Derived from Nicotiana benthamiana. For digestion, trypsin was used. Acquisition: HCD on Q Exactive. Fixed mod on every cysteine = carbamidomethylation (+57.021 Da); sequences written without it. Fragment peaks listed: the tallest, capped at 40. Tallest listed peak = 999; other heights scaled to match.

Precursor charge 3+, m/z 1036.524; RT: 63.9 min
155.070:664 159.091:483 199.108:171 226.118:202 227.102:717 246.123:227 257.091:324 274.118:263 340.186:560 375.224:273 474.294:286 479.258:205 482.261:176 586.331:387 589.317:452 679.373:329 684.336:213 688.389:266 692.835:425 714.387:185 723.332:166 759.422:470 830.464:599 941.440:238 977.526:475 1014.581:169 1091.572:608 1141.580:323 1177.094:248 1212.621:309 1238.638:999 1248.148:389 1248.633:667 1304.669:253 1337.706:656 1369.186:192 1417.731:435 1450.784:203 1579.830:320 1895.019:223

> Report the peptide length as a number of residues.
Residues: 27.

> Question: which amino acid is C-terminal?
K, that is, lysine.

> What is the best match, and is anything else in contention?
WSPELAAACEVWKEIVFNFAAVDVLDK (secure)

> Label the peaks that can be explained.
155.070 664 unknown
159.091 483 imm W
199.108 171 int. PE-CO
226.118 202 unknown
227.102 717 int. PE
246.123 227 a2
257.091 324 unknown
274.118 263 b2
340.186 560 int. PEL
375.224 273 y3
474.294 286 y4
479.258 205 unknown
482.261 176 int. PELAA
586.331 387 unknown
589.317 452 y5
679.373 329 unknown
684.336 213 b6
688.389 266 y6
692.835 425 unknown
714.387 185 unknown
723.332 166 unknown
759.422 470 y7
830.464 599 y8
941.440 238 unknown
977.526 475 y9
1014.581 169 unknown
1091.572 608 y10
1141.580 323 y19²⁺
1177.094 248 y20²⁺
1212.621 309 y21²⁺
1238.638 999 y11
1248.148 389 y22²⁺
1248.633 667 unknown
1304.669 253 y23²⁺
1337.706 656 y12
1369.186 192 y24²⁺
1417.731 435 y25²⁺
1450.784 203 y13
1579.830 320 y14
1895.019 223 unknown

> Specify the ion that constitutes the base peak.
The ion at m/z 1238.638 is y11, corresponding to the last 11 residues (FNFAAVDVLDK), charge 1+.

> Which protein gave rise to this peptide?
Ribulose bisphosphate carboxylase large chain (rbcL, Q3C1J4, Nicotiana sylvestris), residues 451 to 477.